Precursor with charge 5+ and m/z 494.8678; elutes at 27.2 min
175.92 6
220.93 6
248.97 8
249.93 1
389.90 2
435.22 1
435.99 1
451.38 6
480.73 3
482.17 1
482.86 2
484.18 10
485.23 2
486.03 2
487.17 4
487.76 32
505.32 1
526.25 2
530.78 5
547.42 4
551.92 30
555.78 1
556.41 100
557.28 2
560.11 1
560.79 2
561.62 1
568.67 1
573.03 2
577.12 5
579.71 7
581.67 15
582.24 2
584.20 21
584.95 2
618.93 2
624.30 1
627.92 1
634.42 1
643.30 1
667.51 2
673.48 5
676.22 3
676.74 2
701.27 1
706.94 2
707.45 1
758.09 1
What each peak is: {"y4": 487.17, "y10²⁺": 584.20, "y12²⁺": 676.22, "y12³⁺": 451.38, "y18³⁺": 673.48, "b2": 248.97, "b5": 551.92, "a2": 220.93}
Peptide call: FTCTVTHTDLPSPLKQTISRPK
Match confidence: 99%
Chemical formula: C109H180N30O33S | Theoretical neutral mass: 2469.3050 Da | Error: -1.0 ppm | Observed mass: 2469.303 Da

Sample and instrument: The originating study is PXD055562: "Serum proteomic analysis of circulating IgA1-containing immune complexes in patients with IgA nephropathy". Species sampled: Homo sapiens. Peptides were generated by digestion with trypsin. Source instrument: LTQ Orbitrap Velos. Fragment masses are of low resolution, good to about 0.5 m/z.